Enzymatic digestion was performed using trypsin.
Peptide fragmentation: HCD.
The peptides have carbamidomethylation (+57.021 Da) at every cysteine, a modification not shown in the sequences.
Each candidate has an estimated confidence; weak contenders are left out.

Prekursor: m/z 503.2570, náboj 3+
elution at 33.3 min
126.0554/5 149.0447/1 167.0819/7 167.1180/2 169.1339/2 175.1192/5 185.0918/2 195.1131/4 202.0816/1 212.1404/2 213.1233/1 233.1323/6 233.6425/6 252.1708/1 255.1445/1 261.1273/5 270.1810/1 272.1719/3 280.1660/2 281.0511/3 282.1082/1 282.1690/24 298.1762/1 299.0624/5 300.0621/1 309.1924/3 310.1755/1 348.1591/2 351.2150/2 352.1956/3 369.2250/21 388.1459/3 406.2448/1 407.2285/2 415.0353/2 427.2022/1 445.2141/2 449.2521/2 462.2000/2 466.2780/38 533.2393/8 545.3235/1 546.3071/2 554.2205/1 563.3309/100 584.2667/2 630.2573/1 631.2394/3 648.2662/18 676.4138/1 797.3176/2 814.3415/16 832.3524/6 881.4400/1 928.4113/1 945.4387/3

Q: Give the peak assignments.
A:
y1 +R 175.12
y2 +P 272.17
y3 +P 369.23
y4 +P 466.28
y4 2+ 233.64
y5 +P 563.33
y5 2+ 282.17
y6 +I 676.41
b2 +M(ox)I 261.13
b3 +S 348.16
b4 +N 462.20
b5 +A 533.24
b6 +D 648.27
b8 +PS 832.35
b9 +I 945.44
y2-NH3 255.14
y3-H2O 351.22
y3-NH3 352.20
y4-NH3 449.25
y5-NH3 546.31
b6-CH4SO 584.27
b6-H2O 630.26
b6-NH3 631.24
b8-H2O 814.34
b9-CH4SO 881.44
b9-NH3 928.41
a2 233.13
internal-PS-H2O 167.08
internal-PP-CO 167.12
internal-PS 185.09
internal-PP 195.11
internal-SN 202.08
internal-PSI-H2O 280.17
internal-PSI 298.18
internal-SNAD 388.15

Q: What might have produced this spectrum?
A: M(ox)ISNADPSIPPPPR (prob. 99%)

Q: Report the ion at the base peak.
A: m/z: 563.3309 | Ion: y5 | Description: the last 5 residues (PPPPR), charge 1+

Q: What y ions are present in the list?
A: y1, y2, y3, y4, y5 and y6.

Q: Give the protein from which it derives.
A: Epidermal growth factor receptor kinase substrate 8 (EPS8, Q12929), residues 201 to 214.